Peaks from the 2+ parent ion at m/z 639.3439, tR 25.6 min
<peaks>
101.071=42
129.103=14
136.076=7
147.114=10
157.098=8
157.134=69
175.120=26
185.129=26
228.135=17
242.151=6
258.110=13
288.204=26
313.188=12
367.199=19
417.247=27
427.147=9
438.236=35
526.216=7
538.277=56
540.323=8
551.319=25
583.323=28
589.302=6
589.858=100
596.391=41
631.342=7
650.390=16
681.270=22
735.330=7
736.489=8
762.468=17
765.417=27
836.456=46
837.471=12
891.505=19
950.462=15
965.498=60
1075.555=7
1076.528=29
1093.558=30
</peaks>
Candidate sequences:
* ALQEADVIAGYK: 99%
Mods: none
Mass error: +5.4 ppm
Backbone bonds with an ion: 9 of 11
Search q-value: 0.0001
Protein: Cobalt-precorrin 3 C17-methyltransferase (SAMN02745219_00950, A0A1M6DKQ3)
Position in protein: 19-30
Order not shown by the fragments: A1-L2, G10-Y11
Marked peaks:
147.114  y1
367.199  y3
438.236  y4
551.319  y5
650.390  y6
765.417  y7
836.456  y8
965.498  y9
1093.558  y10
185.129  b2
313.188  b3
129.103  y1-H2O
1075.555  y10-H2O
1076.528  y10-NH3
538.277  y10-H2O++
157.134  a2
242.151  internal LQ
258.110  internal QE
101.071  imm Q
136.076  imm Y

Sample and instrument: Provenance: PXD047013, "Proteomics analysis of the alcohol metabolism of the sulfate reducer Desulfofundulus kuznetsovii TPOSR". The sample was taken from Desulfofundulus sp. TPOSR. Conditions of this sample: strain: TPOSR (DSM 110707); genome: GCF_011393055.1; material: cells; treatment: lactate (20 mM) as electron donor; time: mid-exponential phase. Digestion was done with trypsin. Which instrument and fragmentation? Orbitrap Exploris 480 and HCD.